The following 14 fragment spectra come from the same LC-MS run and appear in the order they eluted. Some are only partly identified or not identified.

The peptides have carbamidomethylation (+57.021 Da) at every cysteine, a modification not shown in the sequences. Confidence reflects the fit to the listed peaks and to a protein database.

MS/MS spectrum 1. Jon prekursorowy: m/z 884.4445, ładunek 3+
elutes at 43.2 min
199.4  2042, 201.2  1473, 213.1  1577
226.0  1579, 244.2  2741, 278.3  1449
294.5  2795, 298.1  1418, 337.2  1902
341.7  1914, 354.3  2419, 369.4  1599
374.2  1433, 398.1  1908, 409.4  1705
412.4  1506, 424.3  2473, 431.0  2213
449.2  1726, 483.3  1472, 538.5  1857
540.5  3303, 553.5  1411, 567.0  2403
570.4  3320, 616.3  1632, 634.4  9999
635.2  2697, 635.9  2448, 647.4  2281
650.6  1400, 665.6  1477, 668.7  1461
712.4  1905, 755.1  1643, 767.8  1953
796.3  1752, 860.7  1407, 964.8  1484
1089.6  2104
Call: VLRPQVTAVAQQNQGEAPEPQDM[+15.9949]K at M+1
How sure: low, 40%
Also possible: VLRPQVTAVAQQN[+0.9840]QGEAPEPQDM[+15.9949]K (very low, 10%); VLRPQVTAVAQQNQ[+0.9840]GEAPEPQDM[+15.9949]K (very low, 10%); VLRPQ[+0.9840]VTAVAQQNQGEAPEPQDM[+15.9949]K (very low, 10%)
Measured neutral mass: 2650.312 Da (M+1 peak)
Annotation (first sequence):
* 294.5 = y2
* 409.4 = y3
* 634.4 = y5
* 431.0 = y7++
* 369.4 = b3
* 298.1 = b5++
* 398.1 = b7++
* 964.8 = b9
* 483.3 = b9++
* 767.8 = b14++
* 796.3 = b15++
* 665.6 = a6
* 860.7 = y7 or b16++
* 635.2 = y5 M+1

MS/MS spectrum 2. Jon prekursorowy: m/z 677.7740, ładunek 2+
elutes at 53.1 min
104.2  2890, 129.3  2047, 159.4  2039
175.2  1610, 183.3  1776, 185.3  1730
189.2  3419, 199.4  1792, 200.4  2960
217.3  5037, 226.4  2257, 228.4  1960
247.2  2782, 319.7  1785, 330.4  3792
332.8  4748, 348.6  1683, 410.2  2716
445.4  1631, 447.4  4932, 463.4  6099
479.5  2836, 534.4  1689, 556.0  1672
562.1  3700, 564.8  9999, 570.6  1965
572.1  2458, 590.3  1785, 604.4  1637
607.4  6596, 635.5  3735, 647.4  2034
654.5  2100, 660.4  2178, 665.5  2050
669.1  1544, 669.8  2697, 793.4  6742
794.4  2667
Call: DTMDVWCNGQ[+0.9840]K
How sure: low, 50%
Also possible: DTMDVWCN[+0.9840]GQK (low, 45%)
Localization is not certain.
Source protein: Fas apoptotic inhibitory molecule 1 (Faim, Q9WUD8)
Position in protein: 116-126
Organism: Mus musculus
Measured neutral mass: 1353.533 Da
Annotation (first sequence):
* 447.4 = y4
* 607.4 = y5
* 793.4 = y6
* 217.3 = b2
* 463.4 = b4
* 562.1 = b5
* 129.3 = y1-H2O
* 590.3 = y5-NH3
* 199.4 = b2-H2O
* 330.4 = b3-H2O
* 445.4 = b4-H2O
* 189.2 = a2
* 669.1 = p-H2O++
* 104.2 = imm M
* 159.4 = imm W
* 794.4 = y6 M+1

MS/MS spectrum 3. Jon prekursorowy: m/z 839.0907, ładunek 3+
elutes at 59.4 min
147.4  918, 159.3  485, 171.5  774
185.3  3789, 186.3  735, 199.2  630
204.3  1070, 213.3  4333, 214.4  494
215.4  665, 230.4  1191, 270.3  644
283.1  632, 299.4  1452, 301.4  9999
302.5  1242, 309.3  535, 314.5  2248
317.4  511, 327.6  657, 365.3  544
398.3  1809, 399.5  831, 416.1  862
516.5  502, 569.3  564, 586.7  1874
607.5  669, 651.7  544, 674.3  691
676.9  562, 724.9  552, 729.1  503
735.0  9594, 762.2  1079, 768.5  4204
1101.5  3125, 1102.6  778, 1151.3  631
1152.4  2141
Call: VLTPTQVM[+15.9949]N[+0.9840]RPSSISWDGLDPGK
How sure: low, 40%
Also possible: VLTPTQ[+0.9840]VM[+15.9949]NRPSSISWDGLDPGK (very low, 25%); VLTPTQVM[+15.9949]NRPSSISWDGLDPGK at M+1 (very low, 15%)
Source protein: Phosphatidylethanolamine-binding protein 1 (Pebp1, P70296)
Position in protein: 40-62
Organism: Mus musculus
Measured neutral mass: 2514.250 Da
Annotation (first sequence):
* 147.4 = y1
* 204.3 = y2
* 301.4 = y3
* 1101.5 = y20++
* 735.0 = y20+++
* 1152.4 = y21++
* 768.5 = y21+++
* 213.3 = b2
* 314.5 = b3
* 398.3 = y4-H2O
* 185.3 = a2
* 159.3 = imm W

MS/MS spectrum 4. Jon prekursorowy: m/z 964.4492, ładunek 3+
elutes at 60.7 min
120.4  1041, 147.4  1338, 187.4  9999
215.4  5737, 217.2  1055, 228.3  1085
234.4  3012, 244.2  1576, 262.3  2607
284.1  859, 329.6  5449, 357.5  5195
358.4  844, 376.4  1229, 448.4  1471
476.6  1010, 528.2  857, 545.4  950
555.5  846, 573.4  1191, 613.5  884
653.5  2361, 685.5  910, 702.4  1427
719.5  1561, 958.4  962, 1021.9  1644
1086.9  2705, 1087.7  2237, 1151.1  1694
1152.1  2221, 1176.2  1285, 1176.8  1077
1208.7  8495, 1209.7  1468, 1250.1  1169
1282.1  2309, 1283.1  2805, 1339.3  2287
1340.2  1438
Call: TLNFNEEGDAEEAM[+15.9949]VDNWRPAQPLK at M+1
How sure: very low, 25%
Also possible: TLNFN[+0.9840]EEGDAEEAM[+15.9949]VDNWRPAQPLK (very low, 5%); TLNFNEEGDAEEAM[+15.9949]VDN[+0.9840]WRPAQPLK (very low, 5%)
Measured neutral mass: 2890.326 Da (M+1 peak)
Annotation (first sequence):
* 147.4 = y1
* 357.5 = y3
* 653.5 = y6
* 555.5 = y9++
* 1086.9 = y19++
* 1151.1 = y20++
* 215.4 = b2
* 719.5 = b6
* 573.4 = b5-NH3
* 187.4 = a2
* 958.4 = p-H2O+++
* 120.4 = imm F
* 358.4 = y3 M+1

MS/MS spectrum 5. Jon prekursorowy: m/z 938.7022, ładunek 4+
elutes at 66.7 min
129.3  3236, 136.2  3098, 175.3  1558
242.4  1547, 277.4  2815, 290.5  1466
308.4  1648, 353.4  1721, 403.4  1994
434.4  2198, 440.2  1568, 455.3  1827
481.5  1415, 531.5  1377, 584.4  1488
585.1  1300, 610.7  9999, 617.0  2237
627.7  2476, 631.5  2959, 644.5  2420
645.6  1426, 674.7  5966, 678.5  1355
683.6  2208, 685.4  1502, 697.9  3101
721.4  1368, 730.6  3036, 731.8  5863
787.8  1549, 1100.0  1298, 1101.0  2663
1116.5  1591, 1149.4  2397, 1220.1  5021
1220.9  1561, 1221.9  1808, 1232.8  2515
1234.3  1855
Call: no peptide assigned
Measured neutral mass: 3750.780 Da

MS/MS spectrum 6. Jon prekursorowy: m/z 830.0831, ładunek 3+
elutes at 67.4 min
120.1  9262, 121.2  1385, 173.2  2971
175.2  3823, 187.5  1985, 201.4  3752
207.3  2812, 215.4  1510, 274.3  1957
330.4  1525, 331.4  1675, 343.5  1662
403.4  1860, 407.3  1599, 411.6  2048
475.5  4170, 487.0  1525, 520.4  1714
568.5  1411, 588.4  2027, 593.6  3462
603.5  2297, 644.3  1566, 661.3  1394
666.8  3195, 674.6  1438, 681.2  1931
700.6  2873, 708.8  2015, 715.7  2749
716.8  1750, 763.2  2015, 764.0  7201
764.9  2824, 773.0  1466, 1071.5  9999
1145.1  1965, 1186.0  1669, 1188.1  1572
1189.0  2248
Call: LSFGDTLQVQNVHGAFNALGGADR at M+1
How sure: low, 40%
Also possible: LSFGDTLQVQN[+0.9840]VHGAFNALGGADR (very low, 20%); LSFGDTLQ[+0.9840]VQNVHGAFNALGGADR (very low, 15%); LSFGDTLQVQ[+0.9840]NVHGAFNALGGADR (very low, 10%)
Source protein: Endoplasmic reticulum-Golgi intermediate compartment protein 1 (Ergic1, Q9DC16)
Position in protein: 153-176
Organism: Mus musculus
Measured neutral mass: 2487.227 Da (M+1 peak)
Annotation (first sequence):
* 175.2 = y1
* 475.5 = y5
* 588.4 = y6
* 593.6 = y12++
* 764.0 = y15++
* 763.2 = y22+++
* 1188.1 = y23++
* 201.4 = b2
* 520.4 = b5
* 603.5 = b6-H2O
* 173.2 = a2
* 330.4 = y7++ or b3-H2O
* 120.1 = imm F

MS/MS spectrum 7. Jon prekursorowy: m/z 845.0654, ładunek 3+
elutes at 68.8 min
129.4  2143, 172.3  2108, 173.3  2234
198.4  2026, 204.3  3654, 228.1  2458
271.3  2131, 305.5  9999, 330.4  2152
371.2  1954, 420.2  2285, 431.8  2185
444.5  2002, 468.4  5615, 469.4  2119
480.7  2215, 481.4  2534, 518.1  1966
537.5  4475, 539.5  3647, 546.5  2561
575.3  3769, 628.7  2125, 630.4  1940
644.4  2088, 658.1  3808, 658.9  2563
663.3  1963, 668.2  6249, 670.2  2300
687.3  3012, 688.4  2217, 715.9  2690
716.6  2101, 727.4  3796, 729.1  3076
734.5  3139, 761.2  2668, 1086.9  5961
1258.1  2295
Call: QAFTDVATGSLGQGLGAACGMAYTGK at M+1
How sure: low, 60%
Also possible: Q[+0.9840]AFTDVATGSLGQGLGAACGMAYTGK (very low, 20%); QAFTDVATGSLGQ[+0.9840]GLGAACGMAYTGK (very low, 5%)
Source protein: Transketolase (Tkt, P40142)
Position in protein: 115-140
Organism: Mus musculus
Measured neutral mass: 2532.174 Da (M+1 peak)
Annotation (first sequence):
* 204.3 = y2
* 305.5 = y3
* 468.4 = y4
* 539.5 = y5
* 727.4 = y7
* 444.5 = y8++
* 1086.9 = y11
* 129.4 = y1-H2O
* 330.4 = b3-NH3
* 644.4 = b6-H2O
* 716.6 = b7-NH3
* 172.3 = a2
* 546.5 = b5-NH3 or b11++
* 469.4 = y4 M+1

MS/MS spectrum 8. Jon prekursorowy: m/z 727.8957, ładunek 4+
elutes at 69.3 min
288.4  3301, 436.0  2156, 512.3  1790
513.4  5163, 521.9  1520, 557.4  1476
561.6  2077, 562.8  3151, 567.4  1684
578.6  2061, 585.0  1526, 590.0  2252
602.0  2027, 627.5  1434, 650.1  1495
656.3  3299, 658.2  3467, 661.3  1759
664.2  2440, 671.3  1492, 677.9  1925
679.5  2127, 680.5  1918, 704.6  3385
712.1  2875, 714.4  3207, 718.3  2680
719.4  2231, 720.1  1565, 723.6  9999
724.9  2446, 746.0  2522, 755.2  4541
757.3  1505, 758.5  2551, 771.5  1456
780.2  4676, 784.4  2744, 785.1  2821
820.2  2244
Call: LGKEETVLATVQALQTASHLSQQADLR at M+1
How sure: high, 85%
Also possible: -
Calculated monoisotopic mass: 2906.5461 Da
Source protein: Dolichyl-diphosphooligosaccharide--protein glycosyltransferase subunit 2 (Rpn2, Q9DBG6)
Position in protein: 152-178
Organism: Mus musculus
Measured neutral mass: 2907.554 Da (M+1 peak)
Annotation:
* 288.4 = y2
* 820.2 = y15++
* 656.3 = y18+++
* 557.4 = b5
* 658.2 = b6
* 757.3 = b7
* 436.0 = b8++
* 521.9 = b10++
* 784.4 = y14++ or y22+++

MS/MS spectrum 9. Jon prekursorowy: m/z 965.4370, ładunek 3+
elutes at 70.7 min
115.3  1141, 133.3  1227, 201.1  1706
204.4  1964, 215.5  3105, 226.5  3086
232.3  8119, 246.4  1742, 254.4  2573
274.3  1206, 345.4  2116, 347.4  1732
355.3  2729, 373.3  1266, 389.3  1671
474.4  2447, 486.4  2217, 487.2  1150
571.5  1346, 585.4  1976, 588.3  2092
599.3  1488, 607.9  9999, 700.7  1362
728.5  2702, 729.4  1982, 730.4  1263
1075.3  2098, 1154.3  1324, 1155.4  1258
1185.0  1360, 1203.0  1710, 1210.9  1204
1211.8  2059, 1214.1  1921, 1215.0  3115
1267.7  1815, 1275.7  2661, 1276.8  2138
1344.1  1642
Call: ACIENGTSCIDICGEPQ[+0.9840]FLELMHAK
How sure: moderate, 80%
Also possible: -
Measured neutral mass: 2893.289 Da
Annotation:
* 355.3 = y3
* 486.4 = y4
* 599.3 = y5
* 728.5 = y6
* 1215.0 = y10
* 607.9 = y10++
* 1344.1 = y11
* 1154.3 = y20++
* 1275.7 = y22++
* 232.3 = b2
* 345.4 = b3
* 474.4 = b4
* 588.3 = b5
* 571.5 = b5-NH3
* 204.4 = a2
* 1075.3 = y18++ or b19-H2O++

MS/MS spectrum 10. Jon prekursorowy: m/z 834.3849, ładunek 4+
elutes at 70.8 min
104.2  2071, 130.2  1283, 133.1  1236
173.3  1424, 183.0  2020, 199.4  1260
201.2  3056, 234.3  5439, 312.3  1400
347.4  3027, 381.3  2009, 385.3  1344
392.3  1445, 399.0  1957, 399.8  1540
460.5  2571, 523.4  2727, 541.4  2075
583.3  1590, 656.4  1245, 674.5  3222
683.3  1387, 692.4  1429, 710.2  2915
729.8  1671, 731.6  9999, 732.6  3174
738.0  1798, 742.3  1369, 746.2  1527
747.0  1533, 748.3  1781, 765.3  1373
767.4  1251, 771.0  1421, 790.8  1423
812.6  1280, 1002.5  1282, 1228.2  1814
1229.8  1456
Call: unidentified
Measured neutral mass: 3333.510 Da

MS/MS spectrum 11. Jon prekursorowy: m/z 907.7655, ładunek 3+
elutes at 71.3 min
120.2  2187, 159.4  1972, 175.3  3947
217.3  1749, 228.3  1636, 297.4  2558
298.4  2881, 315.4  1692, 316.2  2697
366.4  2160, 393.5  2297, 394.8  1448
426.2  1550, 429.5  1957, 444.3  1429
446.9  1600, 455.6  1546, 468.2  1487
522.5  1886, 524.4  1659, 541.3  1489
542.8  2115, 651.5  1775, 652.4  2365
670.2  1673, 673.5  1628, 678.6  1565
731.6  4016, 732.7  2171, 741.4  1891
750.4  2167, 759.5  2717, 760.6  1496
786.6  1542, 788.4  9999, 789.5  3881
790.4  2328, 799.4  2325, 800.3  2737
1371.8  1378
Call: ITGTNAEVM[+15.9949]PAQWEFQIGPCEGIR at M+1
How sure: very low, 35%
Also possible: -
Measured neutral mass: 2720.275 Da (M+1 peak)
Annotation:
* 175.3 = y1
* 731.6 = y6
* 366.4 = y6++
* 788.4 = y7
* 394.8 = y7++
* 786.6 = b8
* 541.3 = b6-NH3
* 120.2 = imm F
* 159.4 = imm W
* 732.7 = y6 M+1
* 789.5 = y7 M+1

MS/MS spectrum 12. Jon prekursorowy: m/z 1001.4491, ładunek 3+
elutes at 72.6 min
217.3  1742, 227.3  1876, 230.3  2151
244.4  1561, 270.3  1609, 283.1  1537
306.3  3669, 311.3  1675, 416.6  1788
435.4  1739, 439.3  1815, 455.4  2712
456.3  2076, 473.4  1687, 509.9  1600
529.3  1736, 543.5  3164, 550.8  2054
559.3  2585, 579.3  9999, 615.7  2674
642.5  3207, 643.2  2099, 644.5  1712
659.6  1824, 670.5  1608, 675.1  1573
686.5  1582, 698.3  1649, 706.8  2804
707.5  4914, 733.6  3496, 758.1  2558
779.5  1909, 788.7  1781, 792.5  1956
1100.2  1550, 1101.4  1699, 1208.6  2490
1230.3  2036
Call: RQDLEDSLQAQQYFADANEAESWMR at M+1
How sure: low, 40%
Also possible: RQ[+0.9840]DLEDSLQAQQYFADANEAESWMR (very low, 20%); RQDLEDSLQ[+0.9840]AQQYFADANEAESWMR (very low, 5%); RQDLEDSLQAQ[+0.9840]QYFADANEAESWMR (very low, 5%)
Measured neutral mass: 3001.325 Da (M+1 peak)
Annotation (first sequence):
* 306.3 = y2
* 579.3 = y4
* 779.5 = y6
* 1208.6 = y10
* 642.5 = b5
* 543.5 = b9++
* 643.2 = b11++
* 788.7 = b13++

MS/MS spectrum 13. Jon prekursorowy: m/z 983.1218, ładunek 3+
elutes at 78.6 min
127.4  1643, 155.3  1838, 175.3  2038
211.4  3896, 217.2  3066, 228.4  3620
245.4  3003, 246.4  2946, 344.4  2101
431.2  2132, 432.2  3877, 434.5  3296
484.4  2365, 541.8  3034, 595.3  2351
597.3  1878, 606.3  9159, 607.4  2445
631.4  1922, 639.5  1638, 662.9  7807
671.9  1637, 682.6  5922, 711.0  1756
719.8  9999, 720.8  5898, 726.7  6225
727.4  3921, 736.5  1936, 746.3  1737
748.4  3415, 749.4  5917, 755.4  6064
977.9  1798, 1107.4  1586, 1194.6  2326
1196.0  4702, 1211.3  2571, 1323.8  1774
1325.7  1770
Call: ARPPGQ[+0.9840]EMVDELQGPFSYDFSYWAR
How sure: low, 40%
Also possible: -
Measured neutral mass: 2946.344 Da
Annotation:
* 175.3 = y1
* 432.2 = y3
* 595.3 = y4
* 682.6 = y5
* 1107.4 = y8
* 1194.6 = y9
* 748.4 = y12++
* 228.4 = b2
* 484.4 = b9++
* 541.8 = b10++
* 606.3 = b11++
* 662.9 = b12++
* 726.7 = b13++
* 755.4 = b14++
* 1323.8 = y10-H2O
* 746.3 = b14-H2O++

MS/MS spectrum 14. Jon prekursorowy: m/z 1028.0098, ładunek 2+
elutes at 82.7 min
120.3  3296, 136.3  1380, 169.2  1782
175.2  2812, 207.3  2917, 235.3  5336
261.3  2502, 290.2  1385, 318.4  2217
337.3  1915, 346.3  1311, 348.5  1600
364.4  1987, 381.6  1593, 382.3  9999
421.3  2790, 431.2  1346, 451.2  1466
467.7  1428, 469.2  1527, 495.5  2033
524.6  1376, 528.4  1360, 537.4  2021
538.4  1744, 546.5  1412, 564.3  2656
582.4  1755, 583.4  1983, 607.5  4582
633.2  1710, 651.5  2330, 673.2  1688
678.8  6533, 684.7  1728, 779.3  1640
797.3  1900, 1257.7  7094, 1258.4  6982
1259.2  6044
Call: SFFLSSQPLQLQAWMDR at M+1
How sure: high, 95%
Also possible: -
Calculated monoisotopic mass: 2053.0091 Da
Source protein: Arrestin-C (Arr3, Q9EQP6)
Position in protein: 186-202
Organism: Mus musculus
Measured neutral mass: 2054.005 Da (M+1 peak)
Annotation:
* 175.2 = y1
* 290.2 = y2
* 421.3 = y3
* 607.5 = y4
* 524.6 = y8++
* 1257.7 = y10
* 235.3 = b2
* 382.3 = b3
* 495.5 = b4
* 582.4 = b5
* 684.7 = y11-H2O++
* 364.4 = b3-H2O
* 564.3 = b5-H2O
* 651.5 = b6-H2O
* 207.3 = a2
* 120.3 = imm F

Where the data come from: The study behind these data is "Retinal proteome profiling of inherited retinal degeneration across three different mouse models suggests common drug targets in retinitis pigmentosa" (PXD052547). Organism of origin: Mus musculus. Sample details: material: retina; genotype: RhoP23H/WT heterozygous; health: retinitis pigmentosa model (autosomal dominant). Protein cleavage by trypsin. These are HCD spectra acquired on Orbitrap Fusion Lumos. Expect fragment mass errors of up to 0.5 m/z.